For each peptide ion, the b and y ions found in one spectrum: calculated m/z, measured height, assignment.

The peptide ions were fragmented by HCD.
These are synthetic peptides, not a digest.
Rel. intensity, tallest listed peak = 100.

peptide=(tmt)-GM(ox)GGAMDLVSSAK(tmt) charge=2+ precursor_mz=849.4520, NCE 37
287.1917 35 b1
376.2757 91 y1
434.2271 7 b2
447.3128 48 y2
491.2485 3 b3
534.3448 51 y3
548.2700 4 b4
619.3071 9 b5
621.3769 100 y4
720.4453 36 y5
750.3476 4 b6
833.5294 61 y6
865.3745 22 b7
948.5563 19 y7
978.4586 7 b8
1077.5270 4 b9
1079.5968 12 y8
1150.6339 7 y9
1207.6554 9 y10
1264.6769 17 y11

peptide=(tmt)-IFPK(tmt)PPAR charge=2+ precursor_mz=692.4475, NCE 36
175.1190 36 y1
343.2088 4 y3
343.2543 90 b1
440.2616 32 y4
447.7898 15 y6²⁺
472.8203 15 b4²⁺
490.3227 55 b2
521.3240 22 y7²⁺
605.3916 14 b7²⁺
797.5195 6 y5
894.5723 97 y6
944.6334 16 b4
1041.6406 100 y7
1209.7760 22 b7

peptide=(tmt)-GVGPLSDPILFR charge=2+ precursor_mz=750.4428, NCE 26
175.1190 5 y1
287.1917 2 b1
386.2601 8 b2
443.2816 4 b3
645.4083 100 y5
653.4184 2 b5
740.4504 1 b6
760.4352 1 y6
855.4774 96 b7
1057.6040 3 y9
1065.6141 3 b9
1114.6255 6 y10
1178.6982 3 b10
1213.6940 1 y11
1325.7666 3 b11